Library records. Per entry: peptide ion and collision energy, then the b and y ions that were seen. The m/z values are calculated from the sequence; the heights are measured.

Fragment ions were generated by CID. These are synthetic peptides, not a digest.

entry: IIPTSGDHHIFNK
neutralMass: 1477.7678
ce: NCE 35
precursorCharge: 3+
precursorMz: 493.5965
peaks:
  - MZ: 147.113
    relInt: 0.001
    ion: "y(1)+"
  - MZ: 227.175
    relInt: 0.074
    ion: "b(2)+"
  - MZ: 324.228
    relInt: 0.001
    ion: "b(3)+"
  - MZ: 329.687
    relInt: 0.001
    ion: "y(5)++"
  - MZ: 398.217
    relInt: 0.005
    ion: "y(6)++"
  - MZ: 408.224
    relInt: 0.001
    ion: "y(3)+"
  - MZ: 411.211
    relInt: 0.001
    ion: "b(8)++"
  - MZ: 425.276
    relInt: 0.001
    ion: "b(4)+"
  - MZ: 479.741
    relInt: 0.001
    ion: "b(9)++"
  - MZ: 484.241
    relInt: 0.001
    ion: "y(8)++"
  - MZ: 512.308
    relInt: 0.001
    ion: "b(5)+"
  - MZ: 521.308
    relInt: 0.001
    ion: "y(4)+"
  - MZ: 527.757
    relInt: 0.002
    ion: "y(9)++"
  - MZ: 536.283
    relInt: 0.001
    ion: "b(10)++"
  - MZ: 569.329
    relInt: 0.001
    ion: "b(6)+"
  - MZ: 578.281
    relInt: 0.004
    ion: "y(10)++"
  - MZ: 609.817
    relInt: 0.001
    ion: "b(11)++"
  - MZ: 626.807
    relInt: 1.000
    ion: "y(11)++"
  - MZ: 658.367
    relInt: 0.001
    ion: "y(5)+"
  - MZ: 666.838
    relInt: 0.001
    ion: "b(12)++"
  - MZ: 683.349
    relInt: 0.003
    ion: "y(12)++"
  - MZ: 684.356
    relInt: 0.001
    ion: "b(7)+"
  - MZ: 795.426
    relInt: 0.002
    ion: "y(6)+"

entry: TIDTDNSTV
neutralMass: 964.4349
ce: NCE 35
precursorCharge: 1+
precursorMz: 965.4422
peaks:
  - MZ: 306.166
    relInt: 0.011
    ion: "y(3)+"
  - MZ: 330.166
    relInt: 0.040
    ion: "b(3)+"
  - MZ: 420.209
    relInt: 0.051
    ion: "y(4)+"
  - MZ: 431.214
    relInt: 0.067
    ion: "b(4)+"
  - MZ: 535.236
    relInt: 0.105
    ion: "y(5)+"
  - MZ: 546.241
    relInt: 0.315
    ion: "b(5)+"
  - MZ: 636.284
    relInt: 0.339
    ion: "y(6)+"
  - MZ: 660.284
    relInt: 0.461
    ion: "b(6)+"
  - MZ: 747.316
    relInt: 0.912
    ion: "b(7)+"
  - MZ: 751.310
    relInt: 0.760
    ion: "y(7)+"
  - MZ: 848.363
    relInt: 1.000
    ion: "b(8)+"
  - MZ: 864.395
    relInt: 0.012
    ion: "y(8)+"

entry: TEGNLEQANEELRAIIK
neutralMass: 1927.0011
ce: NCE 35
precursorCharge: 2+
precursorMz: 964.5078
peaks:
  - MZ: 288.119
    relInt: 0.074
    ion: "b(3)+"
  - MZ: 373.281
    relInt: 0.068
    ion: "y(3)+"
  - MZ: 402.162
    relInt: 0.035
    ion: "b(4)+"
  - MZ: 444.318
    relInt: 0.100
    ion: "y(4)+"
  - MZ: 486.298
    relInt: 0.145
    ion: "y(8)++"
  - MZ: 515.246
    relInt: 0.129
    ion: "b(5)+"
  - MZ: 543.319
    relInt: 0.135
    ion: "y(9)++"
  - MZ: 600.419
    relInt: 0.156
    ion: "y(5)+"
  - MZ: 642.867
    relInt: 0.074
    ion: "y(11)++"
  - MZ: 644.289
    relInt: 0.136
    ion: "b(6)+"
  - MZ: 707.388
    relInt: 0.175
    ion: "y(12)++"
  - MZ: 713.503
    relInt: 0.311
    ion: "y(6)+"
  - MZ: 772.347
    relInt: 0.246
    ion: "b(7)+"
  - MZ: 778.371
    relInt: 0.664
    ion: "b(14)++"
  - MZ: 834.913
    relInt: 0.521
    ion: "b(15)++"
  - MZ: 842.546
    relInt: 0.613
    ion: "y(7)+"
  - MZ: 843.384
    relInt: 0.239
    ion: "b(8)+"
  - MZ: 849.463
    relInt: 1.000
    ion: "y(15)++"
  - MZ: 891.455
    relInt: 0.550
    ion: "b(16)++"
  - MZ: 913.984
    relInt: 0.466
    ion: "y(16)++"
  - MZ: 957.427
    relInt: 0.343
    ion: "b(9)+"
  - MZ: 971.588
    relInt: 0.142
    ion: "y(8)+"
  - MZ: 1085.631
    relInt: 0.343
    ion: "y(9)+"
  - MZ: 1156.668
    relInt: 0.322
    ion: "y(10)+"
  - MZ: 1215.512
    relInt: 0.174
    ion: "b(11)+"
  - MZ: 1284.727
    relInt: 0.458
    ion: "y(11)+"
  - MZ: 1328.596
    relInt: 0.073
    ion: "b(12)+"
  - MZ: 1413.770
    relInt: 0.319
    ion: "y(12)+"
  - MZ: 1484.698
    relInt: 0.086
    ion: "b(13)+"
  - MZ: 1526.854
    relInt: 0.015
    ion: "y(13)+"
  - MZ: 1555.735
    relInt: 0.150
    ion: "b(14)+"
  - MZ: 1640.897
    relInt: 0.107
    ion: "y(14)+"
  - MZ: 1668.819
    relInt: 0.382
    ion: "b(15)+"
  - MZ: 1697.918
    relInt: 0.008
    ion: "y(15)+"
  - MZ: 1781.903
    relInt: 0.245
    ion: "b(16)+"

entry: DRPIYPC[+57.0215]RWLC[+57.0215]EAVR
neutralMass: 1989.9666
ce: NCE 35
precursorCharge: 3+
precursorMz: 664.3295
peaks:
  - MZ: 185.098
    relInt: 0.001
    ion: "b(3)++"
  - MZ: 237.637
    relInt: 0.008
    ion: "y(4)++"
  - MZ: 272.135
    relInt: 0.203
    ion: "b(2)+"
  - MZ: 274.187
    relInt: 0.026
    ion: "y(2)+"
  - MZ: 317.652
    relInt: 0.019
    ion: "y(5)++"
  - MZ: 323.171
    relInt: 0.016
    ion: "b(5)++"
  - MZ: 345.224
    relInt: 0.175
    ion: "y(3)+"
  - MZ: 369.188
    relInt: 0.017
    ion: "b(3)+"
  - MZ: 371.698
    relInt: 0.025
    ion: "b(6)++"
  - MZ: 374.195
    relInt: 0.040
    ion: "y(6)++"
  - MZ: 451.713
    relInt: 0.035
    ion: "b(7)++"
  - MZ: 467.234
    relInt: 0.043
    ion: "y(7)++"
  - MZ: 474.267
    relInt: 0.065
    ion: "y(4)+"
  - MZ: 482.272
    relInt: 0.067
    ion: "b(4)+"
  - MZ: 529.764
    relInt: 0.082
    ion: "b(8)++"
  - MZ: 545.285
    relInt: 0.064
    ion: "y(8)++"
  - MZ: 625.300
    relInt: 0.135
    ion: "y(9)++"
  - MZ: 634.298
    relInt: 0.610
    ion: "y(5)+"
  - MZ: 645.336
    relInt: 0.331
    ion: "b(5)+"
  - MZ: 673.826
    relInt: 0.117
    ion: "y(10)++"
  - MZ: 679.345
    relInt: 0.087
    ion: "b(10)++"
  - MZ: 742.388
    relInt: 0.096
    ion: "b(6)+"
  - MZ: 747.382
    relInt: 0.237
    ion: "y(6)+"
  - MZ: 755.358
    relInt: 0.209
    ion: "y(11)++"
  - MZ: 759.361
    relInt: 0.115
    ion: "b(11)++"
  - MZ: 811.900
    relInt: 0.110
    ion: "y(12)++"
  - MZ: 823.882
    relInt: 0.136
    ion: "b(12)++"
  - MZ: 859.401
    relInt: 0.072
    ion: "b(13)++"
  - MZ: 860.427
    relInt: 1.000
    ion: "y(13)++"
  - MZ: 902.419
    relInt: 0.052
    ion: "b(7)+"
  - MZ: 908.935
    relInt: 0.472
    ion: "b(14)++"
  - MZ: 933.461
    relInt: 0.200
    ion: "y(7)+"
  - MZ: 938.477
    relInt: 0.016
    ion: "y(14)++"
  - MZ: 1058.520
    relInt: 0.031
    ion: "b(8)+"
  - MZ: 1089.562
    relInt: 0.006
    ion: "y(8)+"
  - MZ: 1244.599
    relInt: 0.003
    ion: "b(9)+"
  - MZ: 1249.593
    relInt: 0.001
    ion: "y(9)+"
  - MZ: 1346.646
    relInt: 0.002
    ion: "y(10)+"
  - MZ: 1357.683
    relInt: 0.001
    ion: "b(10)+"
  - MZ: 1509.709
    relInt: 0.001
    ion: "y(11)+"
  - MZ: 1517.714
    relInt: 0.003
    ion: "b(11)+"

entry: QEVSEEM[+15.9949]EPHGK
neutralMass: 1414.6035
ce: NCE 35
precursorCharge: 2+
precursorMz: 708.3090
peaks:
  - MZ: 204.134
    relInt: 0.084
    ion: "y(2)+"
  - MZ: 258.108
    relInt: 0.108
    ion: "b(2)+"
  - MZ: 341.193
    relInt: 0.090
    ion: "y(3)+"
  - MZ: 357.177
    relInt: 0.253
    ion: "b(3)+"
  - MZ: 422.187
    relInt: 0.082
    ion: "y(7)++"
  - MZ: 438.246
    relInt: 1.000
    ion: "y(4)+"
  - MZ: 444.209
    relInt: 0.017
    ion: "b(4)+"
  - MZ: 530.224
    relInt: 0.560
    ion: "y(9)++"
  - MZ: 567.289
    relInt: 0.189
    ion: "y(5)+"
  - MZ: 573.251
    relInt: 0.088
    ion: "b(5)+"
  - MZ: 579.758
    relInt: 0.541
    ion: "y(10)++"
  - MZ: 635.256
    relInt: 0.120
    ion: "b(11)++"
  - MZ: 644.280
    relInt: 0.278
    ion: "y(11)++"
  - MZ: 702.294
    relInt: 0.047
    ion: "b(6)+"
  - MZ: 714.324
    relInt: 0.115
    ion: "y(6)+"
  - MZ: 843.367
    relInt: 0.544
    ion: "y(7)+"
  - MZ: 849.329
    relInt: 0.114
    ion: "b(7)+"
  - MZ: 972.409
    relInt: 0.267
    ion: "y(8)+"
  - MZ: 978.372
    relInt: 0.385
    ion: "b(8)+"
  - MZ: 1059.441
    relInt: 0.886
    ion: "y(9)+"
  - MZ: 1075.425
    relInt: 0.034
    ion: "b(9)+"
  - MZ: 1158.510
    relInt: 0.420
    ion: "y(10)+"
  - MZ: 1212.484
    relInt: 0.208
    ion: "b(10)+"
  - MZ: 1269.505
    relInt: 0.043
    ion: "b(11)+"
  - MZ: 1287.552
    relInt: 0.006
    ion: "y(11)+"

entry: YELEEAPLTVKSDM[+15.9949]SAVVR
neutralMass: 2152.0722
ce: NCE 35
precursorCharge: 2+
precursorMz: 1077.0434
peaks:
  - MZ: 373.256
    relInt: 0.044
    ion: "y(3)+"
  - MZ: 406.197
    relInt: 0.058
    ion: "b(3)+"
  - MZ: 444.293
    relInt: 0.024
    ion: "y(4)+"
  - MZ: 504.761
    relInt: 0.026
    ion: "y(9)++"
  - MZ: 531.325
    relInt: 0.034
    ion: "y(5)+"
  - MZ: 535.240
    relInt: 0.023
    ion: "b(4)+"
  - MZ: 554.295
    relInt: 0.027
    ion: "y(10)++"
  - MZ: 637.337
    relInt: 0.021
    ion: "b(11)++"
  - MZ: 661.361
    relInt: 0.012
    ion: "y(12)++"
  - MZ: 664.282
    relInt: 0.052
    ion: "b(5)+"
  - MZ: 678.360
    relInt: 0.315
    ion: "y(6)+"
  - MZ: 680.853
    relInt: 0.004
    ion: "b(12)++"
  - MZ: 709.887
    relInt: 0.246
    ion: "y(13)++"
  - MZ: 735.320
    relInt: 0.129
    ion: "b(6)+"
  - MZ: 738.367
    relInt: 0.005
    ion: "b(13)++"
  - MZ: 745.406
    relInt: 0.225
    ion: "y(14)++"
  - MZ: 793.387
    relInt: 0.061
    ion: "y(7)+"
  - MZ: 809.927
    relInt: 0.096
    ion: "y(15)++"
  - MZ: 832.372
    relInt: 0.021
    ion: "b(7)+"
  - MZ: 855.401
    relInt: 0.004
    ion: "b(15)++"
  - MZ: 874.448
    relInt: 0.130
    ion: "y(16)++"
  - MZ: 880.419
    relInt: 0.372
    ion: "y(8)+"
  - MZ: 890.919
    relInt: 0.030
    ion: "b(16)++"
  - MZ: 930.990
    relInt: 0.450
    ion: "y(17)++"
  - MZ: 945.456
    relInt: 0.203
    ion: "b(8)+"
  - MZ: 989.988
    relInt: 0.024
    ion: "b(18)++"
  - MZ: 1008.514
    relInt: 0.448
    ion: "y(9)+"
  - MZ: 1046.504
    relInt: 0.289
    ion: "b(9)+"
  - MZ: 1107.583
    relInt: 0.188
    ion: "y(10)+"
  - MZ: 1145.573
    relInt: 0.141
    ion: "b(10)+"
  - MZ: 1208.630
    relInt: 0.182
    ion: "y(11)+"
  - MZ: 1273.667
    relInt: 0.014
    ion: "b(11)+"
  - MZ: 1321.714
    relInt: 0.036
    ion: "y(12)+"
  - MZ: 1360.699
    relInt: 0.025
    ion: "b(12)+"
  - MZ: 1418.767
    relInt: 1.000
    ion: "y(13)+"
  - MZ: 1475.726
    relInt: 0.246
    ion: "b(13)+"
  - MZ: 1489.804
    relInt: 0.192
    ion: "y(14)+"
  - MZ: 1618.847
    relInt: 0.034
    ion: "y(15)+"
  - MZ: 1622.762
    relInt: 0.010
    ion: "b(14)+"
  - MZ: 1709.794
    relInt: 0.007
    ion: "b(15)+"
  - MZ: 1747.890
    relInt: 0.004
    ion: "y(16)+"
  - MZ: 1860.974
    relInt: 0.005
    ion: "y(17)+"
  - MZ: 1879.899
    relInt: 0.022
    ion: "b(17)+"
  - MZ: 1978.968
    relInt: 0.021
    ion: "b(18)+"

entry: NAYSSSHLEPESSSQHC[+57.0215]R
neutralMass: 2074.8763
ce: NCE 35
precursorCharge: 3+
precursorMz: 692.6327
peaks:
  - MZ: 236.608
    relInt: 0.009
    ion: "y(3)++"
  - MZ: 300.637
    relInt: 0.003
    ion: "y(4)++"
  - MZ: 335.150
    relInt: 0.056
    ion: "y(2)+"
  - MZ: 344.153
    relInt: 0.015
    ion: "y(5)++"
  - MZ: 349.151
    relInt: 0.112
    ion: "b(3)+"
  - MZ: 374.156
    relInt: 0.002
    ion: "b(7)++"
  - MZ: 387.669
    relInt: 0.017
    ion: "y(6)++"
  - MZ: 430.698
    relInt: 0.003
    ion: "b(8)++"
  - MZ: 431.185
    relInt: 0.103
    ion: "y(7)++"
  - MZ: 436.183
    relInt: 0.017
    ion: "b(4)+"
  - MZ: 472.209
    relInt: 0.074
    ion: "y(3)+"
  - MZ: 495.220
    relInt: 0.011
    ion: "b(9)++"
  - MZ: 495.707
    relInt: 0.011
    ion: "y(8)++"
  - MZ: 523.215
    relInt: 0.004
    ion: "b(5)+"
  - MZ: 544.233
    relInt: 0.287
    ion: "y(9)++"
  - MZ: 600.267
    relInt: 0.078
    ion: "y(4)+"
  - MZ: 608.754
    relInt: 0.044
    ion: "y(10)++"
  - MZ: 610.247
    relInt: 0.016
    ion: "b(6)+"
  - MZ: 651.784
    relInt: 0.037
    ion: "b(12)++"
  - MZ: 665.296
    relInt: 0.088
    ion: "y(11)++"
  - MZ: 687.299
    relInt: 0.030
    ion: "y(5)+"
  - MZ: 695.299
    relInt: 0.001
    ion: "b(13)++"
  - MZ: 733.826
    relInt: 0.127
    ion: "y(12)++"
  - MZ: 738.815
    relInt: 0.007
    ion: "b(14)++"
  - MZ: 747.306
    relInt: 0.015
    ion: "b(7)+"
  - MZ: 774.331
    relInt: 0.047
    ion: "y(6)+"
  - MZ: 777.342
    relInt: 0.126
    ion: "y(13)++"
  - MZ: 802.845
    relInt: 0.010
    ion: "b(15)++"
  - MZ: 820.858
    relInt: 0.234
    ion: "y(14)++"
  - MZ: 860.390
    relInt: 0.031
    ion: "b(8)+"
  - MZ: 861.363
    relInt: 0.108
    ion: "y(7)+"
  - MZ: 864.374
    relInt: 0.957
    ion: "y(15)++"
  - MZ: 871.374
    relInt: 0.044
    ion: "b(16)++"
  - MZ: 945.905
    relInt: 1.000
    ion: "y(16)++"
  - MZ: 951.390
    relInt: 0.036
    ion: "b(17)++"
  - MZ: 981.424
    relInt: 0.037
    ion: "y(17)++"
  - MZ: 989.432
    relInt: 0.212
    ion: "b(9)+"
  - MZ: 990.406
    relInt: 0.127
    ion: "y(8)+"
  - MZ: 1086.485
    relInt: 0.001
    ion: "b(10)+"
  - MZ: 1087.458
    relInt: 0.159
    ion: "y(9)+"
  - MZ: 1215.528
    relInt: 0.028
    ion: "b(11)+"
  - MZ: 1216.501
    relInt: 0.045
    ion: "y(10)+"
  - MZ: 1302.560
    relInt: 0.005
    ion: "b(12)+"
  - MZ: 1329.585
    relInt: 0.011
    ion: "y(11)+"
  - MZ: 1389.592
    relInt: 0.002
    ion: "b(13)+"
  - MZ: 1466.644
    relInt: 0.001
    ion: "y(12)+"
  - MZ: 1476.624
    relInt: 0.001
    ion: "b(14)+"
  - MZ: 1553.676
    relInt: 0.001
    ion: "y(13)+"
  - MZ: 1604.682
    relInt: 0.002
    ion: "b(15)+"

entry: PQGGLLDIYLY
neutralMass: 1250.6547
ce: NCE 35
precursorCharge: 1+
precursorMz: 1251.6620
peaks:
  - MZ: 453.246
    relInt: 0.113
    ion: "b(5)+"
  - MZ: 458.229
    relInt: 0.004
    ion: "y(3)+"
  - MZ: 566.330
    relInt: 0.575
    ion: "b(6)+"
  - MZ: 571.313
    relInt: 0.019
    ion: "y(4)+"
  - MZ: 681.357
    relInt: 0.912
    ion: "b(7)+"
  - MZ: 686.340
    relInt: 0.047
    ion: "y(5)+"
  - MZ: 794.441
    relInt: 0.454
    ion: "b(8)+"
  - MZ: 799.424
    relInt: 0.059
    ion: "y(6)+"
  - MZ: 912.508
    relInt: 0.085
    ion: "y(7)+"
  - MZ: 957.504
    relInt: 0.846
    ion: "b(9)+"
  - MZ: 969.529
    relInt: 0.004
    ion: "y(8)+"
  - MZ: 1026.551
    relInt: 0.074
    ion: "y(9)+"
  - MZ: 1070.588
    relInt: 1.000
    ion: "b(10)+"
  - MZ: 1154.609
    relInt: 0.018
    ion: "y(10)+"

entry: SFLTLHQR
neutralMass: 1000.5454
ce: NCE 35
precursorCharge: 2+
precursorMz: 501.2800
peaks:
  - MZ: 175.119
    relInt: 0.055
    ion: "y(1)+"
  - MZ: 235.108
    relInt: 0.437
    ion: "b(2)+"
  - MZ: 277.164
    relInt: 0.027
    ion: "y(4)++"
  - MZ: 303.178
    relInt: 0.366
    ion: "y(2)+"
  - MZ: 327.688
    relInt: 0.132
    ion: "y(5)++"
  - MZ: 348.192
    relInt: 0.134
    ion: "b(3)+"
  - MZ: 350.195
    relInt: 0.001
    ion: "b(6)++"
  - MZ: 384.230
    relInt: 0.859
    ion: "y(6)++"
  - MZ: 414.224
    relInt: 0.004
    ion: "b(7)++"
  - MZ: 440.236
    relInt: 0.693
    ion: "y(3)+"
  - MZ: 449.239
    relInt: 0.164
    ion: "b(4)+"
  - MZ: 457.764
    relInt: 0.123
    ion: "y(7)++"
  - MZ: 553.320
    relInt: 0.446
    ion: "y(4)+"
  - MZ: 562.324
    relInt: 0.045
    ion: "b(5)+"
  - MZ: 654.368
    relInt: 1.000
    ion: "y(5)+"
  - MZ: 699.382
    relInt: 0.183
    ion: "b(6)+"
  - MZ: 767.452
    relInt: 0.545
    ion: "y(6)+"
  - MZ: 827.441
    relInt: 0.083
    ion: "b(7)+"
  - MZ: 914.521
    relInt: 0.002
    ion: "y(7)+"

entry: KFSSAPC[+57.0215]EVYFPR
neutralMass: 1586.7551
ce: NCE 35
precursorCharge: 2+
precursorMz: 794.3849
peaks:
  - MZ: 272.172
    relInt: 0.038
    ion: "y(2)+"
  - MZ: 276.171
    relInt: 0.047
    ion: "b(2)+"
  - MZ: 309.666
    relInt: 0.002
    ion: "b(6)++"
  - MZ: 363.203
    relInt: 0.020
    ion: "b(3)+"
  - MZ: 419.240
    relInt: 0.059
    ion: "y(3)+"
  - MZ: 450.235
    relInt: 0.014
    ion: "b(4)+"
  - MZ: 454.203
    relInt: 0.001
    ion: "b(8)++"
  - MZ: 521.272
    relInt: 0.151
    ion: "b(5)+"
  - MZ: 534.253
    relInt: 0.081
    ion: "y(8)++"
  - MZ: 569.771
    relInt: 0.013
    ion: "y(9)++"
  - MZ: 582.303
    relInt: 0.102
    ion: "y(4)+"
  - MZ: 585.268
    relInt: 0.003
    ion: "b(10)++"
  - MZ: 613.287
    relInt: 0.004
    ion: "y(10)++"
  - MZ: 618.325
    relInt: 0.007
    ion: "b(6)+"
  - MZ: 656.803
    relInt: 0.003
    ion: "y(11)++"
  - MZ: 658.803
    relInt: 0.001
    ion: "b(11)++"
  - MZ: 681.372
    relInt: 0.099
    ion: "y(5)+"
  - MZ: 707.329
    relInt: 0.005
    ion: "b(12)++"
  - MZ: 730.337
    relInt: 0.060
    ion: "y(12)++"
  - MZ: 778.355
    relInt: 0.027
    ion: "b(7)+"
  - MZ: 810.414
    relInt: 0.024
    ion: "y(6)+"
  - MZ: 907.398
    relInt: 0.044
    ion: "b(8)+"
  - MZ: 970.445
    relInt: 0.037
    ion: "y(7)+"
  - MZ: 1006.466
    relInt: 0.038
    ion: "b(9)+"
  - MZ: 1067.498
    relInt: 1.000
    ion: "y(8)+"
  - MZ: 1138.535
    relInt: 0.114
    ion: "y(9)+"
  - MZ: 1169.530
    relInt: 0.046
    ion: "b(10)+"
  - MZ: 1225.567
    relInt: 0.099
    ion: "y(10)+"
  - MZ: 1312.599
    relInt: 0.250
    ion: "y(11)+"
  - MZ: 1316.598
    relInt: 0.059
    ion: "b(11)+"
  - MZ: 1413.651
    relInt: 0.005
    ion: "b(12)+"
  - MZ: 1459.667
    relInt: 0.113
    ion: "y(12)+"

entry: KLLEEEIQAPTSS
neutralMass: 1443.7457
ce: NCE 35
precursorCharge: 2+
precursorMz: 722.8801
peaks:
  - MZ: 242.186
    relInt: 0.006
    ion: "b(2)+"
  - MZ: 294.130
    relInt: 0.015
    ion: "y(3)+"
  - MZ: 355.270
    relInt: 0.059
    ion: "b(3)+"
  - MZ: 391.182
    relInt: 0.443
    ion: "y(4)+"
  - MZ: 428.245
    relInt: 0.001
    ion: "b(7)++"
  - MZ: 462.219
    relInt: 0.291
    ion: "y(5)+"
  - MZ: 484.313
    relInt: 0.030
    ion: "b(4)+"
  - MZ: 527.793
    relInt: 0.009
    ion: "b(9)++"
  - MZ: 576.319
    relInt: 0.037
    ion: "b(10)++"
  - MZ: 590.278
    relInt: 0.118
    ion: "y(6)+"
  - MZ: 613.356
    relInt: 0.060
    ion: "b(5)+"
  - MZ: 626.843
    relInt: 0.062
    ion: "b(11)++"
  - MZ: 670.359
    relInt: 0.152
    ion: "b(12)++"
  - MZ: 703.362
    relInt: 0.071
    ion: "y(7)+"
  - MZ: 742.398
    relInt: 0.078
    ion: "b(6)+"
  - MZ: 832.405
    relInt: 0.032
    ion: "y(8)+"
  - MZ: 855.482
    relInt: 0.230
    ion: "b(7)+"
  - MZ: 961.447
    relInt: 0.038
    ion: "y(9)+"
  - MZ: 983.541
    relInt: 0.431
    ion: "b(8)+"
  - MZ: 1054.578
    relInt: 1.000
    ion: "b(9)+"
  - MZ: 1090.490
    relInt: 0.026
    ion: "y(10)+"
  - MZ: 1151.631
    relInt: 0.004
    ion: "b(10)+"
  - MZ: 1203.574
    relInt: 0.012
    ion: "y(11)+"
  - MZ: 1252.678
    relInt: 0.054
    ion: "b(11)+"
  - MZ: 1316.658
    relInt: 0.001
    ion: "y(12)+"
  - MZ: 1339.710
    relInt: 0.001
    ion: "b(12)+"